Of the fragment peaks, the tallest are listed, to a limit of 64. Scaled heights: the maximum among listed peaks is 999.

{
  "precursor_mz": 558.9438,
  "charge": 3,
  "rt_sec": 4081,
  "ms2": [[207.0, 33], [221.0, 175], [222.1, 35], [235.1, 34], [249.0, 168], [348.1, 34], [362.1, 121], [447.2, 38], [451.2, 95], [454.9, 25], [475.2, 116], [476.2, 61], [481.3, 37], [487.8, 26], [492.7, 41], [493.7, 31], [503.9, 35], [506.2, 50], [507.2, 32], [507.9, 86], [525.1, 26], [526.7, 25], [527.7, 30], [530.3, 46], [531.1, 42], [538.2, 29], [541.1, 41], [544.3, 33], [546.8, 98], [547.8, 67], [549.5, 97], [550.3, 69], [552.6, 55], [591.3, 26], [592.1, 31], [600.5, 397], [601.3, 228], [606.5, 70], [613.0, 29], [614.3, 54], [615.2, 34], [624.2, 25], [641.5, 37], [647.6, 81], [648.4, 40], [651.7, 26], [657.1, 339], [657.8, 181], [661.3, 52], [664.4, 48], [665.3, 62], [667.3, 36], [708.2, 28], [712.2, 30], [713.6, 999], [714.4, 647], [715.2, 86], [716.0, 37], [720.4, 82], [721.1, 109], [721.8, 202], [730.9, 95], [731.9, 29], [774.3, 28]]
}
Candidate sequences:
1. TFLIWIN(+0.98)EEDHTR [55%]
2. something else [45%]
Ions assigned:
m/z 221.0: a2+
m/z 249.0: b2+
m/z 362.1: b3+
m/z 451.2: y7++
m/z 475.2: b4+
m/z 507.9: y8++
m/z 600.5: y9++
m/z 657.1: y5+ or y10++
m/z 661.3: b5+
m/z 713.6: y11++
m/z 774.3: b6+

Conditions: Cleaved with trypsin. Precursors were fragmented using CID. MS2 resolution: low (0.5 m/z tolerance).